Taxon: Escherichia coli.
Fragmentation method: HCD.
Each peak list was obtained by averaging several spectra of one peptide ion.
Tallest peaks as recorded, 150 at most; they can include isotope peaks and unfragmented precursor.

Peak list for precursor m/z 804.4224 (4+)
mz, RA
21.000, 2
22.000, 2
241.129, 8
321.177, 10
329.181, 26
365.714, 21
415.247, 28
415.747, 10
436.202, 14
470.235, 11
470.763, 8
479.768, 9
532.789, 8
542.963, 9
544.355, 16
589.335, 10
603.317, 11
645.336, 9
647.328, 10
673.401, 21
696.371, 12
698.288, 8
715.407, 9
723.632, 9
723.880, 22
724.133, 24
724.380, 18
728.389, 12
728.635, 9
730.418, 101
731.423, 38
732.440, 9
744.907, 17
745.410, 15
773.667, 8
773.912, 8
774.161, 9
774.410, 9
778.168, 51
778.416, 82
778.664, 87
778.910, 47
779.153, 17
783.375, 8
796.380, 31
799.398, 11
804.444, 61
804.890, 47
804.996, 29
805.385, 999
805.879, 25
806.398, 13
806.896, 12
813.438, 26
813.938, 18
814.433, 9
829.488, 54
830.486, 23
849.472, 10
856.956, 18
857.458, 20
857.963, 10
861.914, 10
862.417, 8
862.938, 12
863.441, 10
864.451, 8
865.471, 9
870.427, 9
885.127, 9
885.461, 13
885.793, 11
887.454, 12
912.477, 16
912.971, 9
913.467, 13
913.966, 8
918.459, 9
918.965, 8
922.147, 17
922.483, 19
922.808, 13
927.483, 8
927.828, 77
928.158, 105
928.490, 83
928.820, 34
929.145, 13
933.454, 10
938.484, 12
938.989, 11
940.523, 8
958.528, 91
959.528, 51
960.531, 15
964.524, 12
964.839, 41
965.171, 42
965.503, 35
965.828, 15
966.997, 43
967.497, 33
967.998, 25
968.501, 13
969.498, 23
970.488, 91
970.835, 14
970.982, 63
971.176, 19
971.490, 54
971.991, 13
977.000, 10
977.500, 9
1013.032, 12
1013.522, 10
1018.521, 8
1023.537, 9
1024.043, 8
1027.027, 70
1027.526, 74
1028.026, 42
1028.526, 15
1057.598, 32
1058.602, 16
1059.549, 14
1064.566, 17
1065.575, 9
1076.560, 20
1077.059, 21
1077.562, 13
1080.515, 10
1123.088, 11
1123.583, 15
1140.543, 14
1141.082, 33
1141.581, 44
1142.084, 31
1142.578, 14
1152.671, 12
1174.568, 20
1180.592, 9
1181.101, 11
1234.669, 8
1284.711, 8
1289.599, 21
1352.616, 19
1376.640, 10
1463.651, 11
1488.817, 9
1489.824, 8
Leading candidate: TVQPLM[Carbamidomethyl]KDGAALGYSHGFNIVEVGEQIRK 0.70 / TVQPLMK[Carbamidomethyl]DGAALGYSHGFNIVEVGEQIRK 0.20
Protein match: Ketol-acid reductoisomerase (NADP(+)) (ilvC, P05793)
Matched peaks under the best match: 730.418 [y6] | 958.528 [y8] | 970.488 [b8] | 829.488 [y7] | 959.528 [y8 isotope] | 966.997 [y17 2+] | 731.423 [y6 isotope] | 967.497 [y17 2+ isotope] | 1057.598 [y9] | 415.247 [y7 2+] | 329.181 [b3] | 813.438 [y14 2+] | 967.998 [y17 2+ 2nd isotope] | 830.486 [y7 isotope] | 365.714 [y6 2+] | 673.401 [y5] | 857.458 [y15 2+ isotope] | 856.956 [y15 2+] | 813.938 [y14 2+ isotope] | 744.907 [y13 2+] | 779.153 [y28 4+] | 544.355 [y4] | 1058.602 [y9 isotope] | 1123.583 [y21 2+ isotope] | 745.410 [y13 2+ isotope] | 960.531 [y8 2nd isotope] | 968.501 [y17 2+ 3rd isotope] | 1152.671 [y10-H2O] | 938.484 [y16 2+] | 1123.088 [y21 2+] | 938.989 [y16 2+ isotope] | 1181.101 [y22 2+ isotope] | 415.747 [y7 2+ isotope] | 857.963 [y15 2+ 2nd isotope] | 1023.537 [y18 2+] | 479.768 [y8 2+] | 1180.592 [y22 2+] | 1488.817 [y13] | 814.433 [y14 2+ 2nd isotope] | 1489.824 [y13 isotope] | 940.523 [y8-H2O] | 1024.043 [y18 2+ isotope] | 1284.711 [y11] | 470.763 [y8-H2O 2+]